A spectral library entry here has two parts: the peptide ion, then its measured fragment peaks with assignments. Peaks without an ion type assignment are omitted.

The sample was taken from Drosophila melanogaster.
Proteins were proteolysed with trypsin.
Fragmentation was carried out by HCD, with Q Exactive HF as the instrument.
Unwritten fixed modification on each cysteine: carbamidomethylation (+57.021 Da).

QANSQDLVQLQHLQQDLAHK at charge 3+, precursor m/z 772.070
172.108 , 53 [a2];
182.092 , 37 [b2-18];
183.076 , 34 [b2-17];
200.103 , 47 [b2];
266.161 , 48 [y2-18];
284.172 , 87 [y2];
297.120 , 64 [b3-17];
384.150 , 56 [b4-17];
468.294 , 52 [y4];
545.288 , 40 [y9^2+];
627.239 , 47 [b6-17];
665.865 , 34 [y11^2+];
720.886 , 43 [y12-18^2+];
721.387 , 60 [y12-17^2+];
766.065 , 48 [prec-18^3+];
779.439 , 76 [y13^2+];
835.969 , 35 [y14^2+];
839.429 , 64 [y7];
893.484 , 86 [y15^2+];
952.529 , 70 [y8];
1089.568 , 100 [y9];
1207.616 , 34 [b11-18];
1217.631 , 55 [y10];
1330.717 , 42 [y11]
Assignment confidence: very strong, 99%

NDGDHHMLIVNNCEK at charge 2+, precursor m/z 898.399
130.086 , 13 [y1-17];
229.093 , 15 [internal-NN];
275.126 , 30 [internal-HH];
276.155 , 18 [y2];
436.186 , 43 [y3];
511.189 , 39 [a5];
539.186 , 54 [b5];
550.228 , 50 [y4];
629.310 , 14 [y10^2+];
647.247 , 15 [y5-17];
648.249 , 38 [a6];
664.278 , 75 [y5];
676.243 , 67 [b6];
697.841 , 57 [y11^2+];
763.341 , 100 [y6];
783.856 , 29 [y13^2+];
807.287 , 54 [b7];
876.429 , 52 [y7];
889.394 , 41 [prec-18^2+];
889.875 , 43 [prec-17^2+];
920.371 , 78 [b8];
989.508 , 61 [y8];
1033.451 , 88 [b9];
1120.550 , 86 [y9];
1132.520 , 39 [b10];
1246.554 , 15 [b11];
1257.598 , 64 [y10];
1360.608 , 14 [b12]
Assignment confidence: very strong, 99%

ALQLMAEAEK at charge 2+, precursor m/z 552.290
84.045 , 19 [E-18 immonium];
84.081 , 13 [K-17 immonium];
86.097 , 100 [L/I immonium];
101.072 , 28 [Q immonium];
102.055 , 8 [E immonium];
104.053 , 7 [M immonium];
129.102 , 14 [y1-18];
130.087 , 8 [y1-17];
147.113 , 19 [y1];
157.134 , 43 [a2];
185.129 , 14 [b2];
242.150 , 10 [internal-LQ];
258.144 , 13 [y2-18];
313.187 , 12 [b3];
347.192 , 13 [y3];
451.226 , 15 [y8-18^2+];
547.268 , 15 [y5];
678.312 , 18 [y6];
791.397 , 25 [y7];
919.450 , 7 [y8]
Assignment confidence: very strong, 99%